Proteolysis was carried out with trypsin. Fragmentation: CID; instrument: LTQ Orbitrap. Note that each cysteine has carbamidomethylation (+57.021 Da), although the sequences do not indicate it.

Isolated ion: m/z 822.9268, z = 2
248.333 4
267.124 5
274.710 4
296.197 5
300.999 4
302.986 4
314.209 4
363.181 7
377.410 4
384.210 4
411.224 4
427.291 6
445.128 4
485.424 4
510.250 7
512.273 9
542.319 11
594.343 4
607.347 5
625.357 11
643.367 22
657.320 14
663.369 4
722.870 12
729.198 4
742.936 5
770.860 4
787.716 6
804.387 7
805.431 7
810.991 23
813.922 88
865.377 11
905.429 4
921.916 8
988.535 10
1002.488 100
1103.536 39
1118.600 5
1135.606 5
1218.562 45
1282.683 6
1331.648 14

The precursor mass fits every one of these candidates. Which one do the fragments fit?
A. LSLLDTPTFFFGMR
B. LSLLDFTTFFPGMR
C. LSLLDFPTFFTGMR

A: LSLLDTPTFFFGMR. Totals of matched b and y ions: 17 for A, 9 for B and 9 for C.

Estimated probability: 0.99
Fragment ions:
- y8+, 1002.488
- p-H2O++, 813.922
- y10+, 1218.562
- y9+, 1103.536
- b6+, 643.367
- y5+, 657.320
- y11+, 1331.648
- y12++, 722.870
- b5+, 542.319
- b6-H2O+, 625.357
- b9+, 988.535
- y4+, 510.250
- y3+, 363.181
- y6+, 804.387
- b4+, 427.291
- b11+, 1282.683
- b3-H2O+, 296.197
- b10+, 1135.606
- y7+, 905.429
- b3+, 314.209